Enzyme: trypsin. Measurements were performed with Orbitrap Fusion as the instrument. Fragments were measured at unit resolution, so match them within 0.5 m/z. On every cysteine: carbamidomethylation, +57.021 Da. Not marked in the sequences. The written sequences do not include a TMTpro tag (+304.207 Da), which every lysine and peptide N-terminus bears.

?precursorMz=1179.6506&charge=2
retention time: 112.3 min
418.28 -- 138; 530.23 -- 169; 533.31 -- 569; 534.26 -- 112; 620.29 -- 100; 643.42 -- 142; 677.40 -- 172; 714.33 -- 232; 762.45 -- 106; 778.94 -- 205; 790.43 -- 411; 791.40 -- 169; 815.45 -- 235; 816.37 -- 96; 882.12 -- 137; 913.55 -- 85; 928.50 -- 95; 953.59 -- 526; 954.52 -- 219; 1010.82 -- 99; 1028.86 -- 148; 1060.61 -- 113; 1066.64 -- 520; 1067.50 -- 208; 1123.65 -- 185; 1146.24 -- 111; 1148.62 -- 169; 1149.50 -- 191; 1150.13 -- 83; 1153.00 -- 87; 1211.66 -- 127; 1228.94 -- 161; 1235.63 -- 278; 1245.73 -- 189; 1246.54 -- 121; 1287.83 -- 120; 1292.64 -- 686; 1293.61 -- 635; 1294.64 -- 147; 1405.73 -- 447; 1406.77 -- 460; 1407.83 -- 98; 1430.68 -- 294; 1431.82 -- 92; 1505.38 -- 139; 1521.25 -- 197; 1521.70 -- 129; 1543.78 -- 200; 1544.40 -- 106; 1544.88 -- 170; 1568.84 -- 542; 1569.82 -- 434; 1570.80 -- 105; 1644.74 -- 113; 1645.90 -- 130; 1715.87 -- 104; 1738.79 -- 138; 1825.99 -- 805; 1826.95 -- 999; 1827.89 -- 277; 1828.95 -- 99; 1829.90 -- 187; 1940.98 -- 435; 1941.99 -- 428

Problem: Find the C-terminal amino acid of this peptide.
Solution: That is arginine (R).

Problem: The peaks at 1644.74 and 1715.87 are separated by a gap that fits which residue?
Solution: The spacing comes out at 71.13. That corresponds to alanine (A), residue mass 71.04.

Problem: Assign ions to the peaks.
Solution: 530.23 = y4, 643.42 = y5, 714.33 = y6, 815.45 = y7, 928.50 = y8, 1148.62 = y10, 1235.63 = y11, 1292.64 = y12, 1405.73 = y13, 1568.84 = y14, 1738.79 = y16, 1825.99 = y17, 913.55 = y17++, 1940.98 = y18, 418.28 = b1, 533.31 = b2, 620.29 = b3, 677.40 = b4, 790.43 = b5, 953.59 = b6, 1066.64 = b7, 1123.65 = b8, 1430.68 = b11, 1543.78 = b12, 1644.74 = b13, 1715.87 = b14, 762.45 = a5, 534.26 = b2 13C, 791.40 = b5 13C, 816.37 = y7 13C, 954.52 = b6 13C, 1067.50 = b7 13C, 1293.61 = y12 13C, 1406.77 = y13 13C, 1431.82 = b11 13C, 1569.82 = y14 13C, 1645.90 = b13 13C, 1826.95 = y17 13C, 1941.99 = y18 13C

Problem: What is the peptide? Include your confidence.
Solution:
1) IDSGLYLGSGYLTAIQNLR	almost certain

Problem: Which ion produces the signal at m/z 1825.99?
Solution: That's y17 at m/z 1825.99, in other words the last 17 residues (SGLYLGSGYLTAIQNLR), charge 1+.

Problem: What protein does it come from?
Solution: Lactotransferrin (LTF, F7BYZ5), residues 370 to 388 (shared; other genes: 1).

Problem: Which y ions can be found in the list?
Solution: y4, y5, y6, y7, y8, y10, y11, y12, y13, y14, y16, y17 and y18.